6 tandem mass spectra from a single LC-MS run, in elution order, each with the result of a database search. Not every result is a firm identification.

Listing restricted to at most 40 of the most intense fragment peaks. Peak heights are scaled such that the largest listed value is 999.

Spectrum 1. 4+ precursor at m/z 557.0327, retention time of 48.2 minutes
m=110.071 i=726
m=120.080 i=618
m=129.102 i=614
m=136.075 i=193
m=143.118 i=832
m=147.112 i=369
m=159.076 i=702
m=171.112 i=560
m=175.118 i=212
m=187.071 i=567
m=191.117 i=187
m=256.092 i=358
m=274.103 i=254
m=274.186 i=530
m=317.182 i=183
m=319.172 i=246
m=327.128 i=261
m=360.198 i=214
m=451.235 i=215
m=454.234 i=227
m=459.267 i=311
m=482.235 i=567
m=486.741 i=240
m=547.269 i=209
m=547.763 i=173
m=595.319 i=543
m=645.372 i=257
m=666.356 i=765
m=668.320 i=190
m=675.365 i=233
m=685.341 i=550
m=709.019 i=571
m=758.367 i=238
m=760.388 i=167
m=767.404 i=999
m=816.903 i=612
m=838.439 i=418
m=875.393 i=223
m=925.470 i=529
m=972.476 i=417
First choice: VAAVNHPSLPEHPDHALYEK selected as M+1 - 0.80 or VAAVN[Deamidated]HPSLPEHPDHALYEK - 0.10
The extra dalton could be deamidation or an isotope peak.
Interpreted peaks (best match):
m=110.071 i=726 <immonium H>
m=120.080 i=618 <none>
m=129.102 i=614 <y1-H2O>
m=136.075 i=193 <immonium Y>
m=143.118 i=832 <a2>
m=147.112 i=369 <y1>
m=159.076 i=702 <none>
m=171.112 i=560 <b2>
m=175.118 i=212 <none>
m=187.071 i=567 <none>
m=191.117 i=187 <none>
m=256.092 i=358 <none>
m=274.103 i=254 <none>
m=274.186 i=530 <none>
m=317.182 i=183 <none>
m=319.172 i=246 <none>
m=327.128 i=261 <none>
m=360.198 i=214 <none>
m=451.235 i=215 <none>
m=454.234 i=227 <none>
m=459.267 i=311 <none>
m=482.235 i=567 <none>
m=486.741 i=240 <y8++>
m=547.269 i=209 <none>
m=547.763 i=173 <none>
m=595.319 i=543 <none>
m=645.372 i=257 <none>
m=666.356 i=765 <none>
m=668.320 i=190 <y11++>
m=675.365 i=233 <none>
m=685.341 i=550 <y18+++>
m=709.019 i=571 <y19+++>
m=758.367 i=238 <none>
m=760.388 i=167 <none>
m=767.404 i=999 <none>
m=816.903 i=612 <y14++>
m=838.439 i=418 <none>
m=875.393 i=223 <none>
m=925.470 i=529 <none>
m=972.476 i=417 <y8>

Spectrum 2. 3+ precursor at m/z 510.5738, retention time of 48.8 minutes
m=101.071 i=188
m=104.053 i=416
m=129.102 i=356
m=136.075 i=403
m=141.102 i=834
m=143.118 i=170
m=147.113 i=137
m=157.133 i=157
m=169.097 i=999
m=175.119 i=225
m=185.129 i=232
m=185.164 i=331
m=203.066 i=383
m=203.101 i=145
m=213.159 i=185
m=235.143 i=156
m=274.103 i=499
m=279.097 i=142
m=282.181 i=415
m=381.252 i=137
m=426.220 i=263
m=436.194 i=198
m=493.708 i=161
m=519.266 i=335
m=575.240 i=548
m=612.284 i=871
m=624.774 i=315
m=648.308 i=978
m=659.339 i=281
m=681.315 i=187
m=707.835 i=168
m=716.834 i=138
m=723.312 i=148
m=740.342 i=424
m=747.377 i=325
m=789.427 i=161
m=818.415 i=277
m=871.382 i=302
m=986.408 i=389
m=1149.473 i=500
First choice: PALVYDMQGEHNR - 0.99
Modifications: none | Error: -6.3 ppm | Organism: Bacteroides intestinalis | Residues the ladder does not order: G9-E10, H11-N12
Interpreted peaks:
m=101.071 i=188 <immonium Q>
m=104.053 i=416 <immonium M>
m=129.102 i=356 <none>
m=136.075 i=403 <immonium Y>
m=141.102 i=834 <a2>
m=143.118 i=170 <none>
m=147.113 i=137 <none>
m=157.133 i=157 <internal AL-CO>
m=169.097 i=999 <b2>
m=175.119 i=225 <y1>
m=185.129 i=232 <internal AL>
m=185.164 i=331 <internal LV-CO>
m=203.066 i=383 <none>
m=203.101 i=145 <none>
m=213.159 i=185 <internal LV>
m=235.143 i=156 <none>
m=274.103 i=499 <none>
m=279.097 i=142 <internal YD>
m=282.181 i=415 <b3>
m=381.252 i=137 <b4>
m=426.220 i=263 <y3>
m=436.194 i=198 <y7++>
m=493.708 i=161 <y8++>
m=519.266 i=335 <none>
m=575.240 i=548 <y9++>
m=612.284 i=871 <y5>
m=624.774 i=315 <y10++>
m=648.308 i=978 <none>
m=659.339 i=281 <b6>
m=681.315 i=187 <y11++>
m=707.835 i=168 <y12-H2O++>
m=716.834 i=138 <y12++>
m=723.312 i=148 <y6-NH3>
m=740.342 i=424 <y6>
m=747.377 i=325 <none>
m=789.427 i=161 <none>
m=818.415 i=277 <none>
m=871.382 i=302 <y7>
m=986.408 i=389 <y8>
m=1149.473 i=500 <y9>

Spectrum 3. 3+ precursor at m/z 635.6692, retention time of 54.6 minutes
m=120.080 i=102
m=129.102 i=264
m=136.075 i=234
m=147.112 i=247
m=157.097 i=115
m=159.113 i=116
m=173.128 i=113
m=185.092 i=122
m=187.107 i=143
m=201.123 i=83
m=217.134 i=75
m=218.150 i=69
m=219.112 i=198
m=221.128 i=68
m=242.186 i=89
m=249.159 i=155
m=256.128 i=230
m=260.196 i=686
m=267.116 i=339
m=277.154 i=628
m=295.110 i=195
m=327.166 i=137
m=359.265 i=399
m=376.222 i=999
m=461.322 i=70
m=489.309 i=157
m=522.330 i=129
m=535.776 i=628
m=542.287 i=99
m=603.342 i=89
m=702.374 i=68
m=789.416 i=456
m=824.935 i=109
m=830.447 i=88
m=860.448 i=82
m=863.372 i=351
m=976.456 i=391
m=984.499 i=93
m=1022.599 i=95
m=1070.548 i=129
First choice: SPAAPFTTSTLQQEAARK selected as M+1 - 0.90
Modifications: none | Organism: Bacteroides intestinalis | Residues the ladder does not order: S1-P2, P5-L11, Q12-R17
Interpreted peaks:
m=120.080 i=102 <immonium F>
m=129.102 i=264 <y1-H2O>
m=136.075 i=234 <none>
m=147.112 i=247 <y1>
m=157.097 i=115 <a2>
m=159.113 i=116 <none>
m=173.128 i=113 <none>
m=185.092 i=122 <b2>
m=187.107 i=143 <none>
m=201.123 i=83 <none>
m=217.134 i=75 <none>
m=218.150 i=69 <none>
m=219.112 i=198 <none>
m=221.128 i=68 <none>
m=242.186 i=89 <none>
m=249.159 i=155 <none>
m=256.128 i=230 <b3>
m=260.196 i=686 <none>
m=267.116 i=339 <none>
m=277.154 i=628 <none>
m=295.110 i=195 <none>
m=327.166 i=137 <b4>
m=359.265 i=399 <none>
m=376.222 i=999 <none>
m=461.322 i=70 <none>
m=489.309 i=157 <none>
m=522.330 i=129 <none>
m=535.776 i=628 <none>
m=542.287 i=99 <none>
m=603.342 i=89 <none>
m=702.374 i=68 <none>
m=789.416 i=456 <y14++>
m=824.935 i=109 <y15++>
m=830.447 i=88 <y7>
m=860.448 i=82 <y16++>
m=863.372 i=351 <none>
m=976.456 i=391 <none>
m=984.499 i=93 <none>
m=1022.599 i=95 <none>
m=1070.548 i=129 <none>

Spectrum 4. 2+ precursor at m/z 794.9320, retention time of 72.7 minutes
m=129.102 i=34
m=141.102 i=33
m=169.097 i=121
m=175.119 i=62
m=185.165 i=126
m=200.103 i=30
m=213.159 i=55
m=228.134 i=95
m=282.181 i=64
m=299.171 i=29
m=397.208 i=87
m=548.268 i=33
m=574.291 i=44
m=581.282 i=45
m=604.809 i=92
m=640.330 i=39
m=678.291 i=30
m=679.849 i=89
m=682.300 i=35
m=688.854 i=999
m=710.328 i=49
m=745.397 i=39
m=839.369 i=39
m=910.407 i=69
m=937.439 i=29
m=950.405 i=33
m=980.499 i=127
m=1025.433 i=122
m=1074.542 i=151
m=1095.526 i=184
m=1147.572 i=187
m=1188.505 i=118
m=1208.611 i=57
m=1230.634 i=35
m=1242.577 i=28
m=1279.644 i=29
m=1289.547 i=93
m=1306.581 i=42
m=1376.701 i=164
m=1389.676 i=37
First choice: VIPALN[Deamidated]GKLTGMSMR - 0.99
Modifications: deamidation on N6 | Error: +1.1 ppm | Residues the ladder does not order: G7-L9, T10-M14
Interpreted peaks:
m=129.102 i=34 <none>
m=141.102 i=33 <internal PA-CO>
m=169.097 i=121 <internal PA>
m=175.119 i=62 <y1>
m=185.165 i=126 <a2>
m=200.103 i=30 <none>
m=213.159 i=55 <b2>
m=228.134 i=95 <none>
m=282.181 i=64 <internal IPA>
m=299.171 i=29 <none>
m=397.208 i=87 <internal PALN[Deamidated]>
m=548.268 i=33 <y10++>
m=574.291 i=44 <none>
m=581.282 i=45 <none>
m=604.809 i=92 <y11++>
m=640.330 i=39 <y12++>
m=678.291 i=30 <none>
m=679.849 i=89 <y13-H2O++>
m=682.300 i=35 <y6>
m=688.854 i=999 <y13++>
m=710.328 i=49 <none>
m=745.397 i=39 <y14++>
m=839.369 i=39 <none>
m=910.407 i=69 <none>
m=937.439 i=29 <none>
m=950.405 i=33 <none>
m=980.499 i=127 <y9>
m=1025.433 i=122 <none>
m=1074.542 i=151 <none>
m=1095.526 i=184 <y10>
m=1147.572 i=187 <none>
m=1188.505 i=118 <none>
m=1208.611 i=57 <y11>
m=1230.634 i=35 <none>
m=1242.577 i=28 <none>
m=1279.644 i=29 <y12>
m=1289.547 i=93 <none>
m=1306.581 i=42 <none>
m=1376.701 i=164 <y13>
m=1389.676 i=37 <none>

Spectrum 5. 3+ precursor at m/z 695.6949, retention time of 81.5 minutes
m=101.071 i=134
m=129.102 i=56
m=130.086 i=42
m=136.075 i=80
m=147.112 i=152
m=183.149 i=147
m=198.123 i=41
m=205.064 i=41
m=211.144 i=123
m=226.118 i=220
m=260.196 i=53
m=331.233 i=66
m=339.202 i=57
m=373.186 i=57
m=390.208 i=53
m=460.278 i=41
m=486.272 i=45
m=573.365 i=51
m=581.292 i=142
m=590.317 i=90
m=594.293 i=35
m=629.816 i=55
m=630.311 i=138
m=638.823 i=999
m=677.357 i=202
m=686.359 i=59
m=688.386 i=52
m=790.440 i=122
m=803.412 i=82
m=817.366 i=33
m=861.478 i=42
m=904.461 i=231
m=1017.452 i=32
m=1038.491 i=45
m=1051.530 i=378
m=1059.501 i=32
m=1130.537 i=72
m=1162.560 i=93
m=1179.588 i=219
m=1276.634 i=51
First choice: VPLKEMSSYSTALSSLTGGR selected as M+1 - 0.70 or VPLKEM[Oxidation]ASYSTALSSLTGGR selected as M+1 - 0.20
Another sequence also explains some of the peaks.
Interpreted peaks (best match):
m=101.071 i=134 <none>
m=129.102 i=56 <none>
m=130.086 i=42 <none>
m=136.075 i=80 <immonium Y>
m=147.112 i=152 <none>
m=183.149 i=147 <none>
m=198.123 i=41 <none>
m=205.064 i=41 <none>
m=211.144 i=123 <b4-NH3++>
m=226.118 i=220 <none>
m=260.196 i=53 <none>
m=331.233 i=66 <none>
m=339.202 i=57 <none>
m=373.186 i=57 <y4-NH3>
m=390.208 i=53 <y4>
m=460.278 i=41 <none>
m=486.272 i=45 <none>
m=573.365 i=51 <none>
m=581.292 i=142 <none>
m=590.317 i=90 <none>
m=594.293 i=35 <none>
m=629.816 i=55 <none>
m=630.311 i=138 <none>
m=638.823 i=999 <none>
m=677.357 i=202 <y7>
m=686.359 i=59 <none>
m=688.386 i=52 <none>
m=790.440 i=122 <y8>
m=803.412 i=82 <none>
m=817.366 i=33 <none>
m=861.478 i=42 <y9>
m=904.461 i=231 <none>
m=1017.452 i=32 <none>
m=1038.491 i=45 <none>
m=1051.530 i=378 <none>
m=1059.501 i=32 <none>
m=1130.537 i=72 <none>
m=1162.560 i=93 <none>
m=1179.588 i=219 <none>
m=1276.634 i=51 <none>

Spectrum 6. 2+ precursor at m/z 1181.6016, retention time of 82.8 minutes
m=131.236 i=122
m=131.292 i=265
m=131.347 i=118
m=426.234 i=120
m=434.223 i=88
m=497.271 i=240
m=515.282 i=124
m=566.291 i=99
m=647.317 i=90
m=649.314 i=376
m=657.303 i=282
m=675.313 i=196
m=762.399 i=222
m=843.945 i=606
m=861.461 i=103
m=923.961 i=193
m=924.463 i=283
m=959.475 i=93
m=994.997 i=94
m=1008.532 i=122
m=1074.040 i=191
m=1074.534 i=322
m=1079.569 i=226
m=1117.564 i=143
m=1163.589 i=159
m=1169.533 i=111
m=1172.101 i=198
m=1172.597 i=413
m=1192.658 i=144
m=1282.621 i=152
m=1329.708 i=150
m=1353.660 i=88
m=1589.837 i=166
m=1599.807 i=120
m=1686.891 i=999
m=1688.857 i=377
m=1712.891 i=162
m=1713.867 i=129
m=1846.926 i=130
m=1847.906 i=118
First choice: TLGTAAC[Carbamidomethyl]PPYHIAFVIGGTSAEK selected as M+1 - 0.99
Modifications: carbamidomethylation on C7 | Residues the ladder does not order: T1-L2, G3-T4, P9-Y10, G17-T19, S20-K23
Interpreted peaks:
m=131.236 i=122 <none>
m=131.292 i=265 <none>
m=131.347 i=118 <none>
m=426.234 i=120 <b5-H2O>
m=434.223 i=88 <y4>
m=497.271 i=240 <b6-H2O>
m=515.282 i=124 <b6>
m=566.291 i=99 <none>
m=647.317 i=90 <a7>
m=649.314 i=376 <y7>
m=657.303 i=282 <b7-H2O>
m=675.313 i=196 <b7>
m=762.399 i=222 <y8>
m=843.945 i=606 <y16++>
m=861.461 i=103 <y9>
m=923.961 i=193 <y17++>
m=924.463 i=283 <y17++ isotope>
m=959.475 i=93 <y18++>
m=994.997 i=94 <y19++>
m=1008.532 i=122 <y10>
m=1074.040 i=191 <y21++>
m=1074.534 i=322 <y21++ isotope>
m=1079.569 i=226 <y11>
m=1117.564 i=143 <none>
m=1163.589 i=159 <none>
m=1169.533 i=111 <b11>
m=1172.101 i=198 <p-H2O++>
m=1172.597 i=413 <p-NH3++>
m=1192.658 i=144 <y12>
m=1282.621 i=152 <b12>
m=1329.708 i=150 <y13>
m=1353.660 i=88 <b13>
m=1589.837 i=166 <y15>
m=1599.807 i=120 <b15>
m=1686.891 i=999 <y16>
m=1688.857 i=377 <none>
m=1712.891 i=162 <b16>
m=1713.867 i=129 <none>
m=1846.926 i=130 <y17>
m=1847.906 i=118 <none>

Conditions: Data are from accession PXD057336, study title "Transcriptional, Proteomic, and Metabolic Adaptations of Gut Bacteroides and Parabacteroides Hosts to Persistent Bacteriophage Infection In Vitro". Proteolysis was carried out with trypsin. Fragment spectra were generated by HCD and measured on Orbitrap Exploris 480.